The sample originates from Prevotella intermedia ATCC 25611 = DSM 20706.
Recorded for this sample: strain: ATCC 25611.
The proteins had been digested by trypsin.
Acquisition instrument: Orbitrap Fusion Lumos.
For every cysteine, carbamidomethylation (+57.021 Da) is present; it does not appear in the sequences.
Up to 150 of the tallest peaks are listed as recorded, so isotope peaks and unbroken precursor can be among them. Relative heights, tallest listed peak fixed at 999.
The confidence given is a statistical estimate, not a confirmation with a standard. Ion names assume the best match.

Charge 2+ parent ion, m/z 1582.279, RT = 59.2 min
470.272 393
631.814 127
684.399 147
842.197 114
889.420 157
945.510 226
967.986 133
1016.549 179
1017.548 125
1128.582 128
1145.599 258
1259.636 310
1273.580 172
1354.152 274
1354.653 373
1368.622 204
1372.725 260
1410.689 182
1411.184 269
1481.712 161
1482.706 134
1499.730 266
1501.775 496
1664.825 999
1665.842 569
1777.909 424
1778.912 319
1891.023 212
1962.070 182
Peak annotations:
y4	470.272
y6	684.399
y8	945.510
y9	1016.549
y9 13C	1017.548
y10-NH3	1128.582
y10	1145.599
y11	1259.636
b12	1273.580
y24++	1354.152
y24++ 13C	1354.653
b13-H2O	1368.622
y12	1372.725
y25++	1410.689
y25++ 13C	1411.184
b14-H2O	1481.712
b14-H2O 13C	1482.706
b14	1499.730
y13	1501.775
y14	1664.825
y14 13C	1665.842
y15	1777.909
y15 13C	1778.912
y16	1891.023
Suggested sequence: TIELPAM[Oxidation]EEGDALIYELNEANFTLPPTR
Estimated confidence: near certain, 99%
Formula: C140H219N33O48S; Share of listed intensity explained: 91%; Backbone bonds with an ion: 13 of 27; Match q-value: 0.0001; Observed mass: 3162.543 Da